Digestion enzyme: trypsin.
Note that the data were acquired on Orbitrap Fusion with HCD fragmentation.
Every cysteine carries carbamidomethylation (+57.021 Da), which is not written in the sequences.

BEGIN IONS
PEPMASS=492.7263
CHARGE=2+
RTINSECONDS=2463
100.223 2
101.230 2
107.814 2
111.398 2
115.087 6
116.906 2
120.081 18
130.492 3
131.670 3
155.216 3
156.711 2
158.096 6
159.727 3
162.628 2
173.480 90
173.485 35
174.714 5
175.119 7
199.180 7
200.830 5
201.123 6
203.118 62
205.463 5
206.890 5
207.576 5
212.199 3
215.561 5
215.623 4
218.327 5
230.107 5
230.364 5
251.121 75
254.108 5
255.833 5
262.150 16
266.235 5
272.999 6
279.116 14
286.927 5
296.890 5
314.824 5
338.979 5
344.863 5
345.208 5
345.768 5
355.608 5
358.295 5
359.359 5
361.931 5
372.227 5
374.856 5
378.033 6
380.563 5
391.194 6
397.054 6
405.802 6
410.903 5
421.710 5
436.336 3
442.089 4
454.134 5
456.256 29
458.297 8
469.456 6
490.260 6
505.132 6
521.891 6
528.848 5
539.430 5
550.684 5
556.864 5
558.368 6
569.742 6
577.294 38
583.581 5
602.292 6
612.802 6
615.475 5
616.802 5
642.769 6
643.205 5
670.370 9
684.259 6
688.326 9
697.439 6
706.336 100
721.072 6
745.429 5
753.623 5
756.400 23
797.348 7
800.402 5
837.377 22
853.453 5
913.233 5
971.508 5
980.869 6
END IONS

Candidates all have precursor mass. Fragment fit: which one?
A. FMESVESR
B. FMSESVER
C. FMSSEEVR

Best fit: A

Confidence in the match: 99%
Peak labels: 706.336 (y(6)) | 251.121 (a(2)) | 577.294 (y(5)) | 837.377 (y(7)) | 120.081 (Imm-F) | 262.150 (y(2)) | 279.116 (b(2)) | 688.326 (y(6)-H2O) | 175.119 (y(1)) | 490.260 (y(4)) | 391.194 (y(3))